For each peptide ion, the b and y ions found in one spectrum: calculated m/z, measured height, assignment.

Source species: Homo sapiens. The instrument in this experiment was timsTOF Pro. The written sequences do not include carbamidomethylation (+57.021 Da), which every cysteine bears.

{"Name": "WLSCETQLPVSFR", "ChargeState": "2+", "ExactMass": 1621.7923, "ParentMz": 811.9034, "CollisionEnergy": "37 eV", "peak_mz": [300.171, 322.187, 387.203, 409.219, 508.288, 547.233, 605.341, 676.276, 718.425, 777.324, 846.483, 905.382, 947.531, 1018.466, 1076.573, 1236.604, 1323.636, 1436.720], "y": [28, 23, 35, 18, 16, 9, 100, 12, 41, 12, 43, 11, 35, 13, 9, 13, 24, 22], "ion": ["b2", "y2", "b3", "y3", "y4", "b4", "y5", "b5", "y6", "b6", "y7", "b7", "y8", "b8", "y9", "y10", "y11", "y12"]}

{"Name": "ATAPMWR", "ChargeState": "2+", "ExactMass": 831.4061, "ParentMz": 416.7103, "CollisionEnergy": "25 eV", "peak_mz": [361.198, 492.239, 589.292, 660.329, 761.376], "y": [52, 50, 100, 77, 48], "ion": ["y2", "y3", "y4", "y5", "y6"]}

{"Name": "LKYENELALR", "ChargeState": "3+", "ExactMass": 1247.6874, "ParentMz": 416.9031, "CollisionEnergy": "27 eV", "peak_mz": [288.203, 359.240, 405.250, 472.324, 534.292, 601.367, 648.335, 715.410, 777.378, 844.452, 1007.516], "y": [17, 100, 13, 48, 30, 25, 31, 16, 28, 46, 15], "ion": ["y2", "y3", "b3", "y4", "b4", "y5", "b5", "y6", "b6", "y7", "y8"]}

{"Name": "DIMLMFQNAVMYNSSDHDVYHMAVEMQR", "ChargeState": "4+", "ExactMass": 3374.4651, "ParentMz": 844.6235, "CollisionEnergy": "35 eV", "peak_mz": [229.118, 360.159, 434.218, 473.243, 501.236, 563.261, 582.768, 604.283, 632.302, 662.329, 689.816, 733.366, 751.352, 758.345, 815.859, 859.375, 864.407, 879.410, 902.891, 959.912, 993.453, 1001.466, 1041.444, 1064.490, 1106.964, 1156.498, 1164.529, 1192.017, 1249.038, 1263.597, 1313.068], "y": [32, 25, 42, 60, 88, 31, 37, 30, 11, 29, 25, 41, 22, 100, 11, 22, 82, 31, 29, 68, 23, 27, 28, 24, 50, 23, 15, 32, 37, 33, 28], "ion": ["b2", "b3", "y3", "b4", "y8++", "y4", "y9++", "b5", "y10++", "y5", "y11++", "y6", "b6", "y12++", "y13++", "y14++", "y7", "b7", "y15++", "y16++", "b8", "y8", "y17++", "b9", "y18++", "y19++", "y9", "y20++", "y21++", "y10", "y22++"]}

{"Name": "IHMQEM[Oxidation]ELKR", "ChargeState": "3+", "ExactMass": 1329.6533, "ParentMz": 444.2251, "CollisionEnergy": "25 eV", "peak_mz": [251.150, 273.174, 303.214, 416.298, 510.249, 540.762, 545.341, 609.292, 821.419, 915.370, 949.477, 1080.518], "y": [64, 100, 27, 39, 24, 40, 56, 58, 30, 11, 24, 18], "ion": ["b2", "y4++", "y2", "y3", "b4", "y8++", "y4", "y9++", "y6", "b7", "y7", "y8"]}

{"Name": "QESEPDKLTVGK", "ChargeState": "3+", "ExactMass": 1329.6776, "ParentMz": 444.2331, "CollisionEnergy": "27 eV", "peak_mz": [204.134, 303.203, 323.218, 380.732, 404.250, 429.258, 517.334, 537.295, 592.793, 645.429, 760.456], "y": [45, 54, 71, 100, 37, 46, 47, 87, 33, 6, 41], "ion": ["y2", "y3", "y6++", "y7++", "y4", "y8++", "y5", "y10++", "b11++", "y6", "y7"]}

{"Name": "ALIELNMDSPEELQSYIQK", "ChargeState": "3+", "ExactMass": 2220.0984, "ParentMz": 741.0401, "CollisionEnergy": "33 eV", "peak_mz": [275.171, 276.163, 298.213, 388.255, 427.255, 540.339, 551.319, 617.819, 638.351, 654.382, 661.335, 766.409, 785.423, 879.493, 897.933, 900.450, 962.454, 987.482, 1008.536, 1018.996, 1137.579, 1234.631, 1321.663, 1342.620], "y": [65, 31, 68, 88, 100, 42, 77, 72, 44, 78, 50, 83, 52, 44, 59, 7, 59, 41, 72, 41, 69, 50, 18, 37], "ion": ["y2", "y4++", "b3", "y3", "b4", "b5", "y4", "y10++", "y5", "b6", "y11++", "y6", "b7", "y7", "y15++", "b8", "y16++", "b9", "y8", "y17++", "y9", "y10", "y11", "b12"]}

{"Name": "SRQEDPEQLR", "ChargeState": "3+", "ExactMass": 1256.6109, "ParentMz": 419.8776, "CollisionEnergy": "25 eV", "peak_mz": [288.203, 321.682, 372.199, 416.262, 501.242, 542.257, 545.304, 616.269, 642.357, 713.321, 757.384, 1014.485], "y": [46, 95, 86, 81, 41, 53, 53, 100, 49, 21, 36, 21], "ion": ["y2", "y5++", "b3", "y3", "b4", "b9++", "y4", "b5", "y5", "b6", "y6", "y8"]}

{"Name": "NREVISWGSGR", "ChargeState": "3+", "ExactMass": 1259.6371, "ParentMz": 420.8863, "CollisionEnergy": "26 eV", "peak_mz": [271.151, 319.172, 376.194, 400.194, 499.262, 562.273, 612.346, 649.305, 699.378], "y": [39, 29, 100, 27, 39, 25, 24, 45, 35], "ion": ["b2", "y3", "y4", "b3", "b4", "y5", "b5", "y6", "b6"]}

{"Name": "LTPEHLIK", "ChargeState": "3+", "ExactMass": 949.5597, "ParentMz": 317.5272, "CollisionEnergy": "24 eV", "peak_mz": [260.197, 368.721, 510.340, 578.293, 639.382, 736.435], "y": [66, 100, 86, 62, 64, 22], "ion": ["y2", "y6++", "y4", "b5", "y5", "y6"]}

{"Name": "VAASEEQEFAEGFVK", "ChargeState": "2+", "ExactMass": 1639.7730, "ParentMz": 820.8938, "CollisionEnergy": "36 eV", "peak_mz": [242.150, 246.181, 329.182, 393.250, 450.271, 458.225, 579.314, 587.267, 650.351, 715.326, 797.419, 844.368, 926.462, 991.437, 1054.520, 1062.474, 1183.563, 1312.606, 1395.606, 1399.638, 1470.675], "y": [63, 50, 60, 100, 98, 48, 99, 59, 41, 81, 58, 41, 84, 40, 37, 27, 57, 46, 44, 17, 18], "ion": ["b3", "y2", "b4", "y3", "y4", "b5", "y5", "b6", "y6", "b7", "y7", "b8", "y8", "b9", "y9", "b10", "y10", "y11", "b13", "y12", "y13"]}

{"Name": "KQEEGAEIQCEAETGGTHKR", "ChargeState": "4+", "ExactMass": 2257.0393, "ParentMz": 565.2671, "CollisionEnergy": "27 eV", "peak_mz": [378.709, 440.273, 478.749, 515.246, 541.320, 543.270, 572.267, 598.342, 623.286, 643.305, 655.363, 687.304, 687.315, 743.857, 756.411, 772.347, 808.378, 885.431, 885.454, 956.491, 1085.533, 1245.564], "y": [100, 72, 36, 35, 48, 31, 90, 31, 64, 45, 40, 52, 32, 28, 31, 41, 22, 54, 25, 17, 20, 5], "ion": ["y7++", "y3", "y9++", "b4", "y4", "y10++", "b5", "y5", "y11++", "b6", "y6", "b12++", "y12++", "y13++", "y7", "b7", "y14++", "b8", "y8", "y9", "y10", "y11"]}

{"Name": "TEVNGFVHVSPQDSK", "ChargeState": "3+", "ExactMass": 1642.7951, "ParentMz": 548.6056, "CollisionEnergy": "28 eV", "peak_mz": [349.172, 449.225, 477.230, 498.759, 501.230, 574.283, 600.804, 657.826, 661.315, 707.360, 760.384, 771.881, 884.426, 897.442, 996.511, 1070.526, 1143.579], "y": [20, 60, 30, 26, 9, 86, 36, 50, 61, 92, 100, 36, 21, 56, 38, 34, 28], "ion": ["y3", "y8++", "y4", "y9++", "b5", "y5", "y11++", "y12++", "y6", "y13++", "y7", "y14++", "b8", "y8", "y9", "b10", "y10"]}